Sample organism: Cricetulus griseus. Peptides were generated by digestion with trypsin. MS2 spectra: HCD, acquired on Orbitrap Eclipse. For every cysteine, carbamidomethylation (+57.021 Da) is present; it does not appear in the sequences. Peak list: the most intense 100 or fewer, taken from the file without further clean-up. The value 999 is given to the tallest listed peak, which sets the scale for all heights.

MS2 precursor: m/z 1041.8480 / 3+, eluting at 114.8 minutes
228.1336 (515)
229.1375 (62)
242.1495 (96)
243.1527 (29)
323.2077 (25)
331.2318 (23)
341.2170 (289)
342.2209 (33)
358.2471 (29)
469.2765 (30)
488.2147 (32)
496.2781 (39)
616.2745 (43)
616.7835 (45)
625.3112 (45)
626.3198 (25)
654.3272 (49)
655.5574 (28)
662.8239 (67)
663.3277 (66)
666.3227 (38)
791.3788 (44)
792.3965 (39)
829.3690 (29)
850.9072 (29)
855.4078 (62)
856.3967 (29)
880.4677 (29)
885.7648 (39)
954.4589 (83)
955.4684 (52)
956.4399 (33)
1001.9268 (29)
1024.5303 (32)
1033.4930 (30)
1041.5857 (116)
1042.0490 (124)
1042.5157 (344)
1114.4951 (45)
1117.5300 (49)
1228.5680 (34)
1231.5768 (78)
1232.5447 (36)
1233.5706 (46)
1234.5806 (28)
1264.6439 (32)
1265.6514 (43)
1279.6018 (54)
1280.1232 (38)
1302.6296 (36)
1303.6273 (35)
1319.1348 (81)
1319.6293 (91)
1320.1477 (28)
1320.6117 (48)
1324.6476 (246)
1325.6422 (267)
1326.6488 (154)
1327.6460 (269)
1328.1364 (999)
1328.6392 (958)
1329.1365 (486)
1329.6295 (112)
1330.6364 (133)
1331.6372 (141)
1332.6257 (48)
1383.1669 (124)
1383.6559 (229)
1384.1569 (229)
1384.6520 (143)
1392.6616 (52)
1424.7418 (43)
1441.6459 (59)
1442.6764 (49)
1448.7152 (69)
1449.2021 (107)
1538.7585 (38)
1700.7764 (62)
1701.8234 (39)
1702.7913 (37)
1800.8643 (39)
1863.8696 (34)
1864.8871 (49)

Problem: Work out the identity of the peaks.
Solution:
- 496.2781: y(4)
- 625.3112: y(5)
- 855.4078: y(7)
- 954.4589: y(8)
- 1114.4951: y(9)
- 1324.6476: y(11)
- 662.8239: y(11)(2+)
- 1538.7585: y(13)
- 1701.8234: y(14)
- 1864.8871: y(15)
- 1279.6018: y(21)(2+)
- 1328.1364: y(22)(2+)
- 1448.7152: y(24)(2+)
- 228.1336: b(2)
- 341.2170: b(3)
- 469.2765: b(4)
- 1700.7764: b(14)
- 850.9072: b(14)(2+)
- 1319.1348: y(22)-18(2+)
- 1383.1669: y(23)-18(2+)
- 323.2077: b(3)-18
- 242.1495: internal IQ
- 654.3272: internal PPSCVL
- 229.1375: b(2) M+1
- 243.1527: internal IQ M+1
- 342.2209: b(3) M+1
- 626.3198: y(5) M+1
- 663.3277: y(11)(2+) M+1
- 955.4684: y(8) M+1
- 1319.6293: y(22)-18(2+) M+1
- 1325.6422: y(11) M+1
- 1326.6488: y(11) M+2
- 1328.6392: y(22)(2+) M+1
- 1329.1365: y(22)(2+) M+2
- 1329.6295: y(22)(2+) M+3

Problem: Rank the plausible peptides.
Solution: NIIQPPSCVLHYYN[Deamidated]VPLCVTEETFTK (90%)

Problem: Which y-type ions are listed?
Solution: y4, y5, y7, y8, y9, y11, y13, y14, y15, y21, y22 and y24.

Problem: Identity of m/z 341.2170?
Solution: The m/z 341.2170 peak is b(3), meaning the first 3 residues (NII), charge 1+.